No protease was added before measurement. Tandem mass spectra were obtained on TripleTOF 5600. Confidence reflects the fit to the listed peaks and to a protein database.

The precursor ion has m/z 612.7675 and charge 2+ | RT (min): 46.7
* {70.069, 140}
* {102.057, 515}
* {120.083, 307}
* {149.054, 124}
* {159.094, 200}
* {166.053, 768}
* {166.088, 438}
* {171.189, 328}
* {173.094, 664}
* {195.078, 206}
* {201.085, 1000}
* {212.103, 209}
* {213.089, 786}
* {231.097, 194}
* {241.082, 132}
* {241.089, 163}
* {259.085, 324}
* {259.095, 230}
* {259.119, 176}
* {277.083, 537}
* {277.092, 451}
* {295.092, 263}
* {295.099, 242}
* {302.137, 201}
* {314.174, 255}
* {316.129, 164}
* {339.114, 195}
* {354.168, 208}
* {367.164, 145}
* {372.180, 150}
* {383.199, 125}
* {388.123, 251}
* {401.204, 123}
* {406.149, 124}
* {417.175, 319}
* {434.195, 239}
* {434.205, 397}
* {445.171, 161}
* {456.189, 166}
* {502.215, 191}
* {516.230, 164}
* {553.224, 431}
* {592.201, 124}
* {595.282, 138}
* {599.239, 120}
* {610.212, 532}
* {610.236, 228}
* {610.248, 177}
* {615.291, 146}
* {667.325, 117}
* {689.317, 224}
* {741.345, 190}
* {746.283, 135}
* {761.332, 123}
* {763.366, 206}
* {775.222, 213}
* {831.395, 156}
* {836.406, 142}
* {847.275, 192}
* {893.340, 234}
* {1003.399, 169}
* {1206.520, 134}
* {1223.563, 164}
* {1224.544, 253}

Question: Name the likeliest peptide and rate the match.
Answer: AEISDVWEEM(ox)
Posterior probability: 90%
Next best: n/a

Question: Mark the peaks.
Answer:
y1: 166.053
y2: 295.099
y4: 610.212
b2: 201.085
b3: 314.174
b4: 401.204
b5: 516.230
b6: 615.291
y2-CH4SO: 231.097
y2-H2O: 277.083
y4-H2O: 592.201
y7-H2O: 893.340
b4-H2O: 383.199
a2: 173.094
internal-SDV: 302.137
internal-WEE: 445.171
Imm-W: 159.094

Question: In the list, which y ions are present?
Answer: y1, y2 and y4.

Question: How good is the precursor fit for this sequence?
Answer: Calculated m/z: 612.7581; error: +15.4 ppm.